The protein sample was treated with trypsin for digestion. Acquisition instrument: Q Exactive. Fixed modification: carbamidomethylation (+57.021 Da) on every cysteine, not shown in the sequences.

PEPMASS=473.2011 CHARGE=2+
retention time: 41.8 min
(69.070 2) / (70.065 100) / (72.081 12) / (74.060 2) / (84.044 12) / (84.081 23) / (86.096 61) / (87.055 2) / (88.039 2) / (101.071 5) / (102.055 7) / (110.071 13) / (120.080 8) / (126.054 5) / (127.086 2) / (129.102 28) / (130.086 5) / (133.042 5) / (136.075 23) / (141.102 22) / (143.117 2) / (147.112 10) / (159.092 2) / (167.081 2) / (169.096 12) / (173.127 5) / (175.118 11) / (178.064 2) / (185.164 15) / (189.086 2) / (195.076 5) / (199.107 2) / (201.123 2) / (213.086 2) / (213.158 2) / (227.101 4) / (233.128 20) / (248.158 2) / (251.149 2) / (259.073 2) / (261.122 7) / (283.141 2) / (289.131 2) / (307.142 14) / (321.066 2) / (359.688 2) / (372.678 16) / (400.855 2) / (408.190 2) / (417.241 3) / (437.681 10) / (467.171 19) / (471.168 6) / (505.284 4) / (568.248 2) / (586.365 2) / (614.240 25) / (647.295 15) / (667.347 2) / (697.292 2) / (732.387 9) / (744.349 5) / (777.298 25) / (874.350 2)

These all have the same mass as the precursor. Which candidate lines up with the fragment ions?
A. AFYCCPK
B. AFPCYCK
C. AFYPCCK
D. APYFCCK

Chosen: D (APYFCCK).

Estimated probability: 99%
Peak identities: P immonium 70.065 | K-NH3 immonium 84.081 | F immonium 120.080 | y_1-H2O 129.102 | y_1-NH3 130.086 | C(cam) immonium 133.042 | Y immonium 136.075 | a_2 141.102 | y_1 147.112 | b_2 169.096 | PY-CO internal 233.128 | PY internal 261.122 | y_2-H2O 289.131 | y_2 307.142 | CC internal 321.066 | PYF internal 408.190 | y_6++ 437.681 | y_3 467.171 | YFC internal 471.168 | y_4 614.240 | y_5 777.298 | y_6 874.350